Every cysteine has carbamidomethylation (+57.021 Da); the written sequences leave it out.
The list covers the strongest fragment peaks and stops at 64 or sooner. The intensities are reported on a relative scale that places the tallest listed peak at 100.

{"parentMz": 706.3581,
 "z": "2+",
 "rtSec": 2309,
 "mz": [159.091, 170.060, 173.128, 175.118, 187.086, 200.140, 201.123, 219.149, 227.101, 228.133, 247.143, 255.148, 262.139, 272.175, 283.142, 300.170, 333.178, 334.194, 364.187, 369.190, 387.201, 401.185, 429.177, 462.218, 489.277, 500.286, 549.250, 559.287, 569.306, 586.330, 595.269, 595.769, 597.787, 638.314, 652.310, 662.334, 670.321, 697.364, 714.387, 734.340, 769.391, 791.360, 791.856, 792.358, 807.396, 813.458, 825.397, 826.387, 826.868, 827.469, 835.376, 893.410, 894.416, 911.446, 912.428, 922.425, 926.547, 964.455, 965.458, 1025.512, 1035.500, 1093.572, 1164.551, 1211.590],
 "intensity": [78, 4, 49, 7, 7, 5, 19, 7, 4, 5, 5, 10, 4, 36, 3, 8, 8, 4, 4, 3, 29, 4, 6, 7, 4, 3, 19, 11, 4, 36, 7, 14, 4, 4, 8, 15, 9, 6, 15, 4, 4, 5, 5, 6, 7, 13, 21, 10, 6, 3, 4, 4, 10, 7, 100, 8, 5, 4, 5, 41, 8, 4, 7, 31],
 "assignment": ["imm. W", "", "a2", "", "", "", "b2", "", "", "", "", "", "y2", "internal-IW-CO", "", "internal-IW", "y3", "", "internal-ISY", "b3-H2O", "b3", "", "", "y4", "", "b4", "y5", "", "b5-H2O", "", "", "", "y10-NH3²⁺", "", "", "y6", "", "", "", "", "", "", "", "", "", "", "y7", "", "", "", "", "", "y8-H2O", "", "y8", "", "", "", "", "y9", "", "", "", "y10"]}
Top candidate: SIWISYLSQ(+0.98)ADK [99%]
Monoisotopic mass: 1410.7031 Da | Cleavages seen: 9 of 11 | Order not fixed by the main ion series: S1-I2, D11-K12

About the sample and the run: organism=Nicotiana benthamiana. Sample conditions: material: leaf; treatment: vehicle (DMSO). Digestion was done with trypsin. Fragment spectra were generated by HCD and measured on Q Exactive.